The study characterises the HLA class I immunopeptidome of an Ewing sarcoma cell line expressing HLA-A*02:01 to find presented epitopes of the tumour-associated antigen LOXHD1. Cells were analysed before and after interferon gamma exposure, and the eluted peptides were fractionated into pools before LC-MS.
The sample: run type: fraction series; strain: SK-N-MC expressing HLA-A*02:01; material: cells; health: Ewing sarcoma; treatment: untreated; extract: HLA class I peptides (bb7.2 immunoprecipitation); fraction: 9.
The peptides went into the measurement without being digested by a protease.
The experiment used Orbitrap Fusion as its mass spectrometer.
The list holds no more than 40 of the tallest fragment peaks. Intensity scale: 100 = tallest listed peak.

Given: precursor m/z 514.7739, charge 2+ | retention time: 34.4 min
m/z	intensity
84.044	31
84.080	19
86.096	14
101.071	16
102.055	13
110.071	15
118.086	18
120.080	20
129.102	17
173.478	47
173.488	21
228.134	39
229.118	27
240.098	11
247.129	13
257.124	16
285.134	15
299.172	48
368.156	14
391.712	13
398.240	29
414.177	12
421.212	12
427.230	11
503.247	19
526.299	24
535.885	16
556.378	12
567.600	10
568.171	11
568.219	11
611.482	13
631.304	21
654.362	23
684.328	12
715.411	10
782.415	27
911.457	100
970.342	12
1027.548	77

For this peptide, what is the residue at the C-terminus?
Valine [V].

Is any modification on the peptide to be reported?
No, there is none to report.

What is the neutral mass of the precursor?
Applying (m/z − 1.00728) × 2 yields 1027.533 Da.

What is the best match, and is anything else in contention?
- VQAVQQQEV (prob. 0.99)

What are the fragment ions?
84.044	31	immonium E-H2O
84.080	19	unassigned
86.096	14	unassigned
101.071	16	immonium Q
102.055	13	immonium E
110.071	15	unassigned
118.086	18	y1
120.080	20	unassigned
129.102	17	unassigned
173.478	47	unassigned
173.488	21	unassigned
228.134	39	b2
229.118	27	y2-H2O
240.098	11	unassigned
247.129	13	y2
257.124	16	int QQ
285.134	15	unassigned
299.172	48	b3
368.156	14	unassigned
391.712	13	unassigned
398.240	29	b4
414.177	12	unassigned
421.212	12	unassigned
427.230	11	int QAVQ
503.247	19	y4
526.299	24	b5
535.885	16	unassigned
556.378	12	unassigned
567.600	10	unassigned
568.171	11	unassigned
568.219	11	unassigned
611.482	13	unassigned
631.304	21	y5
654.362	23	b6
684.328	12	unassigned
715.411	10	unassigned
782.415	27	b7
911.457	100	b8
970.342	12	unassigned
1027.548	77	unassigned

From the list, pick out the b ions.
b2, b3, b4, b5, b6, b7 and b8.